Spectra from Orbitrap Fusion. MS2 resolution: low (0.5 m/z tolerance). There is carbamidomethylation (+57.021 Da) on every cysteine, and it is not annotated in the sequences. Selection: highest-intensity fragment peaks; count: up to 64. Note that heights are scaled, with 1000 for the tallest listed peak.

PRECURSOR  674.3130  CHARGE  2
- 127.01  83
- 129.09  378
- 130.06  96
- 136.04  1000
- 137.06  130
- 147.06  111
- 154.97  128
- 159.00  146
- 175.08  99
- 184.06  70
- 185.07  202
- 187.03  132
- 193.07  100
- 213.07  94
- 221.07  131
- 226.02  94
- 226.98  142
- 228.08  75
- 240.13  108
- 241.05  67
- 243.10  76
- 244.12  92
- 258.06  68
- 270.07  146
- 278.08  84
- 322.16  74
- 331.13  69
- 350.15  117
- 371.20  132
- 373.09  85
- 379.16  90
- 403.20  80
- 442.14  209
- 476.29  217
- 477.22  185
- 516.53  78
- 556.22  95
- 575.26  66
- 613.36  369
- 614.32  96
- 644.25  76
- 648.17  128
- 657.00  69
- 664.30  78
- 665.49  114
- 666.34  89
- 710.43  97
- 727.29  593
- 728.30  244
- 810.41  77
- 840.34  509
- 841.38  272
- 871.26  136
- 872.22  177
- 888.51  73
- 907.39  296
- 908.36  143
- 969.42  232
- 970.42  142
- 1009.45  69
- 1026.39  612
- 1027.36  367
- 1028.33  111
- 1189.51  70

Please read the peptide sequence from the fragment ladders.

The precursor sits at m/z 674.3130 with charge 2+, so the neutral mass is 1346.611 Da.

y series | from C-terminus | start H2O + H+ (19.018):
y 185.07: +166.05 = a gap that this step does not resolve
y 371.20: +186.13 = a gap that could be W, or A + D, or E + G, or S + V
y 442.14: +70.94 = A
y 556.22: +114.08 = N
y 613.36: +57.14 = G
y 727.29: +113.93 = N
y 840.34: +113.05 = L/I
y 969.42: +129.08 = E
y 1026.39: +56.97 = G
y 1189.51: +163.12 = Y
Subtracting the last y ion from MH+: 158.11 = a gap that could be A + S, or G + T

The b series goes from the N-terminus, and its starting value is a proton (1.007):
b2 159.00: +157.99 = a gap that could be A + S, or G + T
b3 322.16: +163.16 = Y
b4 379.16: +57.00 = G

Putting the steps together: [157.99 Da]YGELNGNA[186.13 Da][166.05 Da]. This is not a full sequence. L is written for L/I.

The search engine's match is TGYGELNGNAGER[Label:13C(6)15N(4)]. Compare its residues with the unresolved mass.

TG weighs 158.069, for the gap of 157.99.
GE weighs 186.064, for the gap of 186.13.
R[Label:13C(6)15N(4)] weighs 166.109, for the gap of 166.05.
The whole peptide comes to 1346.609 Da, against 1346.611 measured.

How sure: almost certain, 99%
Peak assignments: 136.04: immonium Y | 159.00: b2 | 185.07: y1 | 322.16: b3 | 371.20: y3 | 379.16: b4 | 442.14: y4 | 476.29: y9-H2O²⁺ | 556.22: y5 | 613.36: y6 | 614.32: y6 13C | 665.49: p-H2O²⁺ | 727.29: y7 | 728.30: y7 13C | 840.34: y8 | 841.38: y8 13C | 969.42: y9 | 970.42: y9 13C | 1009.45: y10-NH3 | 1026.39: y10 | 1027.36: y10 13C | 1189.51: y11